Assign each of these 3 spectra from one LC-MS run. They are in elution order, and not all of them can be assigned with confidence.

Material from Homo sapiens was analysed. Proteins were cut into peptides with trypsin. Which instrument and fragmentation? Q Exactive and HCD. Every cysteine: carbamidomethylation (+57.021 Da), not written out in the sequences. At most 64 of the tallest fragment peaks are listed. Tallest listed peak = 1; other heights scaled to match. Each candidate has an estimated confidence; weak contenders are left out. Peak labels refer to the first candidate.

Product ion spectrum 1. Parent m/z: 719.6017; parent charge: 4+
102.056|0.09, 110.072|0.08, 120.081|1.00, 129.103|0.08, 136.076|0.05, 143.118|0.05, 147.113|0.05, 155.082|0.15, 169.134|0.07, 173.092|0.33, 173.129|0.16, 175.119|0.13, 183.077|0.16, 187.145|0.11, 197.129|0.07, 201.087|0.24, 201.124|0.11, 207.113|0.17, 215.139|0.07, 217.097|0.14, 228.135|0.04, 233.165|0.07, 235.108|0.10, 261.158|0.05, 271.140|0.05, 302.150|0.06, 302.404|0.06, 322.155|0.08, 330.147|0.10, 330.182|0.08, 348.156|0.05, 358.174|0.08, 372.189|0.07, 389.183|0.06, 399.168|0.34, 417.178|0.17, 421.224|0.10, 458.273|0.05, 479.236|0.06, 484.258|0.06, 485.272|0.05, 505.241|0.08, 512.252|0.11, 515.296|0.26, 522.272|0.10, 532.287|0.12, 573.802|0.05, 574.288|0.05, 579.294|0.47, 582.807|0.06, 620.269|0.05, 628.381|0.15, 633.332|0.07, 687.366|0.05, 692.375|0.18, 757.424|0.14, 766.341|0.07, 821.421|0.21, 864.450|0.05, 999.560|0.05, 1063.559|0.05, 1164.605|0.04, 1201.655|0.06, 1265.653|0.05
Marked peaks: {"175.12": "y1 +R", "322.16": "y2 +M(+15.99)", "421.22": "y3 +V", "522.27": "y4 +T", "579.29": "y5 +G", "692.38": "y6 +L", "821.42": "y7 +E", "1063.56": "y8 +K(+114.04)", "532.29": "y8 2+", "1164.61": "y9 +T", "582.81": "y9 2+", "1265.65": "y10 +T", "633.33": "y10 2+", "201.09": "b2 +EA", "348.16": "b3 +F", "458.27": "y4-CH4SO", "505.24": "y4-NH3", "515.30": "y5-CH4SO", "628.38": "y6-CH4SO", "757.42": "y7-CH4SO", "999.56": "y8-CH4SO", "573.80": "y9-H2O 2+", "574.29": "y9-NH3 2+", "1201.66": "y10-CH4SO", "183.08": "b2-H2O", "330.15": "b3-H2O", "417.18": "b4-H2O", "102.06": "a1", "173.09": "a2", "173.13": "internal SL-CO", "187.15": "internal TI-CO", "197.13": "internal TI-H2O", "201.12": "internal SL", "207.11": "internal FS-CO", "215.14": "internal TI", "217.10": "internal FS-H2O", "233.17": "internal LF-CO", "235.11": "internal FS", "261.16": "internal LF", "358.17": "internal DK(+114.04)", "372.19": "internal K(+114.04)E", "485.27": "internal K(+114.04)EL", "620.27": "internal FDK(+114.04)D", "120.08": "imm F"}
Likeliest peptide: EAFSLFDK(+114.04)DGDGTITTK(+114.04)ELGTVM(+15.99)R [85%] / something else [15%]
Modifications: a diglycine remnant of ubiquitin on K8, a diglycine remnant of ubiquitin on K17 and oxidation on M23 | Precursor mass error: +2.5 ppm | Bonds covered: 12 of 23 | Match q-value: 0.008

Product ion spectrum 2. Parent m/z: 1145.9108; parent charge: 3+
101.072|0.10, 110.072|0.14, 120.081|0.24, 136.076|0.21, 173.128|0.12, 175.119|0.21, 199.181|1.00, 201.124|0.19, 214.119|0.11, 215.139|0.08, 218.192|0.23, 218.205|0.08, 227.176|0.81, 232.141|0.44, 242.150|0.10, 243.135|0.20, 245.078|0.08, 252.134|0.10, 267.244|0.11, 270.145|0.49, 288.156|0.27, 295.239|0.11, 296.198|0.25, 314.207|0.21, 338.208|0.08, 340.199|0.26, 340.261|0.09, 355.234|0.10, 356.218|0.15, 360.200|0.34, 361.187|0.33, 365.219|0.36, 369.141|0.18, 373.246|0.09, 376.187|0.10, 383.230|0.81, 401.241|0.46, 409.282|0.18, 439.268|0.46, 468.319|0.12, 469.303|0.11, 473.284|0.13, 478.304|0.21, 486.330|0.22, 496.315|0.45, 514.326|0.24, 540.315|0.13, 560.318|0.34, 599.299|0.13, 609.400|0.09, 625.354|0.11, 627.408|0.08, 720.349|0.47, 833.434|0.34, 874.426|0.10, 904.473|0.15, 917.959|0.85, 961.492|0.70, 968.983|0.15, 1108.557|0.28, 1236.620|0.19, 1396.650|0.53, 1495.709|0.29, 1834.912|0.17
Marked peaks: {"175.12": "y1 +R", "232.14": "y2 +G", "360.20": "y3 +Q", "473.28": "y4 +L", "560.32": "y5 +S", "720.35": "y6 +C", "833.43": "y7 +L", "904.47": "y8 +A", "961.49": "y9 +G", "1108.56": "y10 +F", "1236.62": "y11 +Q", "1396.65": "y12 +C", "1495.71": "y13 +V", "1834.91": "y15 +PK(+114.04)", "917.96": "y15 2+", "227.18": "b2 +LL", "314.21": "b3 +S", "401.24": "b4 +S", "514.33": "b5 +I", "627.41": "b6 +L", "296.20": "b3-H2O", "383.23": "b4-H2O", "496.32": "b5-H2O", "609.40": "b6-H2O", "199.18": "a2", "373.25": "a4", "486.33": "a5", "173.13": "internal LS-CO", "201.12": "internal LS", "215.14": "internal LE-CO", "242.15": "internal QL", "243.14": "internal LE", "245.08": "internal DE", "270.15": "internal LSS-H2O", "288.16": "internal LSS", "338.21": "internal ILE-H2O", "340.20": "internal PK(+114.04)", "356.22": "internal ILE", "439.27": "internal PK(+114.04)V", "540.32": "internal TPK(+114.04)V", "599.30": "internal PK(+114.04)VC", "874.43": "internal PK(+114.04)VCQF", "101.07": "imm Q", "120.08": "imm F"}
Likeliest peptide: LLSSILEEQLDEETPK(+114.04)VCQFGALCSLQGR at M+1 [98%]
Modifications: a diglycine remnant of ubiquitin on K16 | Bonds covered: 19 of 28 | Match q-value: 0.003

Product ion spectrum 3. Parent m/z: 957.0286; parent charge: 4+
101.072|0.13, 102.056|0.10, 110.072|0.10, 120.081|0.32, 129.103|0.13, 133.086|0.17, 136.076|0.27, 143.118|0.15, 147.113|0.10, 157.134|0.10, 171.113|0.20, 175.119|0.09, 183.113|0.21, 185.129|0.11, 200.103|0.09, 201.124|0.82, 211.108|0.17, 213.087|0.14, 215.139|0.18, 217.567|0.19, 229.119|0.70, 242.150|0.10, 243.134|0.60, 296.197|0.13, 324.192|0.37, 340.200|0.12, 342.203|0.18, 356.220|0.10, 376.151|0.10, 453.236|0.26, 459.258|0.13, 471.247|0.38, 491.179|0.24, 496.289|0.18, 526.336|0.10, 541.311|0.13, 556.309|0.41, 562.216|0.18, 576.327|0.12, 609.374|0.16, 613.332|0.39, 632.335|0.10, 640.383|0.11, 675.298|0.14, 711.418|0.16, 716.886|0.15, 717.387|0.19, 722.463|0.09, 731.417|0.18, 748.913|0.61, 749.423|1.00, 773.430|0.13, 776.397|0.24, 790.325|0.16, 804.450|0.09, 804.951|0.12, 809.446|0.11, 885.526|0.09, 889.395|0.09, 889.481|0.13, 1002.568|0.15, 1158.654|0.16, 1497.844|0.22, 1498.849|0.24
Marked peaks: {"147.11": "y1 +K", "459.26": "y5", "556.31": "y6 +P", "613.33": "y7 +G", "776.40": "y8 +Y", "889.48": "y9 +L", "1002.57": "y10 +L", "1158.65": "y12 +GV", "1497.84": "y14 +PK(+114.04)", "749.42": "y14 2+", "229.12": "b2 +EV", "342.20": "b3 +I", "471.25": "b4 +E", "129.10": "y1-H2O", "804.45": "y15-H2O 2+", "211.11": "b2-H2O", "324.19": "b3-H2O", "453.24": "b4-H2O", "102.06": "a1", "201.12": "a2", "143.12": "internal LG-CO", "157.13": "internal AL-CO", "171.11": "internal LG", "185.13": "internal AL", "200.10": "internal AQ", "215.14": "internal IE-CO", "242.15": "internal ALG", "243.13": "internal IE", "340.20": "internal PK(+114.04)", "356.22": "internal IEL", "496.29": "internal PK(+114.04)GV", "576.33": "internal PVK(+114.04)H", "609.37": "internal PK(+114.04)GVL", "722.46": "internal PK(+114.04)GVLL", "101.07": "imm Q", "110.07": "imm H", "120.08": "imm F", "136.08": "imm Y", "804.95": "y15-H2O 2+ isotope", "1498.85": "y14 isotope"}
Likeliest peptide: EVIELPVK(+114.04)HPELFEALGIAQPK(+114.04)GVLLYGPPGTGK [40%] / something else [60%]